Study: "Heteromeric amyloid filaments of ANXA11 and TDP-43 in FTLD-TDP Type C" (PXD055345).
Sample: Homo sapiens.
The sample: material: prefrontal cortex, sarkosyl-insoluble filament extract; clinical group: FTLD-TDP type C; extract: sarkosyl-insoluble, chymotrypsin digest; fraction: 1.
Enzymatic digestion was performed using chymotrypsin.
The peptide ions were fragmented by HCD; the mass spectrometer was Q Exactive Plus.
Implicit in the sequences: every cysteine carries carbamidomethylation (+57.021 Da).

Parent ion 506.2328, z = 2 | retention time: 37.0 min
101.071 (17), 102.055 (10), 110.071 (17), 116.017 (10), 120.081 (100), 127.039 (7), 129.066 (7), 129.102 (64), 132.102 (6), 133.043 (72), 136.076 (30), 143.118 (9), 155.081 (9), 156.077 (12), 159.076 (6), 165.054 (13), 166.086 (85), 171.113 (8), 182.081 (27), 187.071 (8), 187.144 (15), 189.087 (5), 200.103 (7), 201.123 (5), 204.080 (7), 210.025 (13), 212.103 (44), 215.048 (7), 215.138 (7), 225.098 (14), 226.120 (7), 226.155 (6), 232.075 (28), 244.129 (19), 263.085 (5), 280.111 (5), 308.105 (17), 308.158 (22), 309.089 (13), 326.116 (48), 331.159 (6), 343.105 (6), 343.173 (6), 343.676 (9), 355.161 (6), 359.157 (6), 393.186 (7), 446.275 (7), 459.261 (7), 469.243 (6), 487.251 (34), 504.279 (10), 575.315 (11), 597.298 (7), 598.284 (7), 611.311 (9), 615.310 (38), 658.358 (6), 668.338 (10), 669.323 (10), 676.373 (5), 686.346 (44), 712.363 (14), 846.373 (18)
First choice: KDSGVQACF, probability 99%
PTMs: only the fixed ones
Formula: C42H66N12O15S
Calculated mass: 1010.4491 Da
Share of listed intensity explained: 57%
Backbone bonds with an ion: 6 of 8
Source protein: Guanine nucleotide-binding protein G(i) subunit alpha-1 (GNAI1, P63096)
Location: 132-140
Peak labels:
101.071 17 Imm-Q
102.055 10 ?
110.071 17 ?
116.017 10 ?
120.081 100 Imm-F
127.039 7 ?
129.066 7 ?
129.102 64 ?
132.102 6 ?
133.043 72 Imm-C(cam)
136.076 30 ?
143.118 9 ?
155.081 9 ?
156.077 12 ?
159.076 6 ?
165.054 13 ?
166.086 85 y1
171.113 8 ?
182.081 27 ?
187.071 8 ?
187.144 15 ?
189.087 5 ?
200.103 7 int(QA)
201.123 5 ?
204.080 7 int(AC-CO)
210.025 13 ?
212.103 44 ?
215.048 7 ?
215.138 7 ?
225.098 14 ?
226.120 7 b2-H2O
226.155 6 ?
232.075 28 int(AC)
244.129 19 b2
263.085 5 ?
280.111 5 ?
308.105 17 y2-H2O
308.158 22 b6^2
309.089 13 ?
326.116 48 y2
331.159 6 b3
343.105 6 ?
343.173 6 ?
343.676 9 b7^2
355.161 6 ?
359.157 6 int(DSGV)
393.186 7 ?
446.275 7 ?
459.261 7 ?
469.243 6 b5-H2O
487.251 34 b5
504.279 10 ?
575.315 11 ?
597.298 7 b6-H2O
598.284 7 b6-NH3
611.311 9 ?
615.310 38 b6
658.358 6 ?
668.338 10 b7-H2O
669.323 10 b7-NH3
676.373 5 ?
686.346 44 b7
712.363 14 ?
846.373 18 b8